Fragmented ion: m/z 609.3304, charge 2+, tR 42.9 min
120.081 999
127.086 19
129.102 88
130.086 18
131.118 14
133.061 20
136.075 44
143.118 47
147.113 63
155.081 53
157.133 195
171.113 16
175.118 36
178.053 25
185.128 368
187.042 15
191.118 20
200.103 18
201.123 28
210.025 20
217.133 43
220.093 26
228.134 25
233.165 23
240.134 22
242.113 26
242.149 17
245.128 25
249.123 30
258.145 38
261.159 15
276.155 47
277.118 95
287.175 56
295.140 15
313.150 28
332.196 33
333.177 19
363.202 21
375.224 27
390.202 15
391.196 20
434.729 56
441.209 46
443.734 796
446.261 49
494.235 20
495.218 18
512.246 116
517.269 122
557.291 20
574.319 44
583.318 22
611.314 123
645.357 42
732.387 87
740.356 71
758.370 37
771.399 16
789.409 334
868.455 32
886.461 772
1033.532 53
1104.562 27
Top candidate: LAFPGSAQAVEK, probability 99%
Molecular formula: C55H88N14O17 | Error: +0.9 ppm | Intensity explained: 84% | Cleavages seen: 11 of 11 | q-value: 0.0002 | Neutral mass: 1216.646 Da | Peptide ends: one end was not made by the enzyme
Fragment ions: 120.081 immonium F; 443.734 y9^2; 886.461 y9; 185.128 b2; 789.409 y8; 157.133 a2; 517.269 y10^2; 512.246 int. PGSAQA; 129.102 y1-18; 732.387 y7; 147.113 y1; 434.729 y9-18^2; 155.081 int. PG; 1033.532 y10; 446.261 y4; 143.118 int. AV-28; 276.155 y2; 441.209 int. PGSAQ; 574.319 y5; 217.133 int. FP-28; 645.357 y6; 258.145 y2-18; 332.196 b3; 868.455 y9-18; 313.150 int. PGSA; 1104.562 y11; 375.224 y3; 242.113 int. PGS; 245.128 int. FP; 557.291 y5-17; 127.086 int. PG-28; 130.086 y1-17; 200.103 int. AQ; 771.399 y8-18; 171.113 int. AV

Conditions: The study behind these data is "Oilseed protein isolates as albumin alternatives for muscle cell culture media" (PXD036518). The study tests bulk oilseed protein isolates from rapeseed, cottonseed and soybean as cheap replacements for recombinant albumin in serum-free media for bovine muscle stem cells. The isolates were characterized by shotgun proteomics to relate their protein composition to their function in culture. The sample: organism: Glycine max; material: soybean protein isolate; extract: alkaline extraction, acid precipitation, soluble at pH 7.2, ultrafiltration 3 kDa. Proteins were digested with trypsin. Which instrument and fragmentation? Orbitrap Exploris 480 and HCD.